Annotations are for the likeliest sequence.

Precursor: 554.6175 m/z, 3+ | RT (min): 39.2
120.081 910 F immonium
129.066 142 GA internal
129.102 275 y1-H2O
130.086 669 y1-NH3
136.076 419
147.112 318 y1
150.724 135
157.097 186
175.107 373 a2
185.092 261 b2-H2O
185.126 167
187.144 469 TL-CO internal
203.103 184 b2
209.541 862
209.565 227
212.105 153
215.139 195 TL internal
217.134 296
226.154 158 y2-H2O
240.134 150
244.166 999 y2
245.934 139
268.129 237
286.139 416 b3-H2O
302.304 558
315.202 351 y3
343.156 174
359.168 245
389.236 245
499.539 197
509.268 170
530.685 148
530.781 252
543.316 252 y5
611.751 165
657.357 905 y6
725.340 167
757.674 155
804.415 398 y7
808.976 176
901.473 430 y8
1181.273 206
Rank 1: TTTLGATDPFNLDAPK [confident]
Modifications: none; Chemical formula: C73H116N18O26; Intensity explained: 57%; Bonds covered: 8 of 15; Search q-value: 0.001; Observed mass: 1660.831 Da; Residues the ladder does not order: T3-D8, L12-D13

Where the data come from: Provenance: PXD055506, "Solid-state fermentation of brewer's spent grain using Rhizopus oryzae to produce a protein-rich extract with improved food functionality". The study's record names Hordeum vulgare and Rhizopus arrhizus. Proteins extracted in iST PreOmics Lyse buffer with focused ultrasonication, digested with the iST PreOmics kit; LC-MS/MS on a Q Exactive HF. Sample details: treatment: solid-state fermentation with Rhizopus oryzae; material: brewer's spent grain. Cleavage enzyme: trypsin. Data were collected with HCD fragmentation on Q Exactive HF.